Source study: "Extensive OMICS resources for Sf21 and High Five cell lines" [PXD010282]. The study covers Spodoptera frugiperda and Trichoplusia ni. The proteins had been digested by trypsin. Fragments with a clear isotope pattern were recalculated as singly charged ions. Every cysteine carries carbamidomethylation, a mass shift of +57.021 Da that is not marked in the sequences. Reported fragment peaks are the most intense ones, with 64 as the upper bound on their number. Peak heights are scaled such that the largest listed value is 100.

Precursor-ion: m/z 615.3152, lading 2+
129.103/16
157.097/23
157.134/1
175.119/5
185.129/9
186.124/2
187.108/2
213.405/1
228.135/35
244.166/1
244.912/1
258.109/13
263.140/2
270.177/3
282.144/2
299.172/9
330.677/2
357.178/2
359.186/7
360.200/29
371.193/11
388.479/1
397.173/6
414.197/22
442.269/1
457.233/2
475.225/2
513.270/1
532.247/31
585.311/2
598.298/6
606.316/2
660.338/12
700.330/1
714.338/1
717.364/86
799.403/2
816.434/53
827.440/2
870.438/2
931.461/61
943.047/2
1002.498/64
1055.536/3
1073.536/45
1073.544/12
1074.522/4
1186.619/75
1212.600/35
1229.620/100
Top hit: [+43.0058]-LAADVGKGDGQR (prob. 0.75)
Peak identities: y1 at 175.119; y3 at 360.200; y4 at 475.225; y5 at 532.247; y6 at 660.338; y6^2 at 330.677; y7 at 717.364; y7^2 at 359.186; y8 at 816.434; y9 at 931.461; y10 at 1002.498; y11 at 1073.536; b1 at 157.097; b2 at 228.135; b3 at 299.172; b4 at 414.197; b5 at 513.270; b9 at 870.438; y8-NH3 at 799.403; y9-H2O^2 at 457.233; a1 at 129.103; parent-H2O^2 at 606.316; parent at 1229.620; internal-GK at 186.124; internal-AAD at 258.109; internal-AADV at 357.178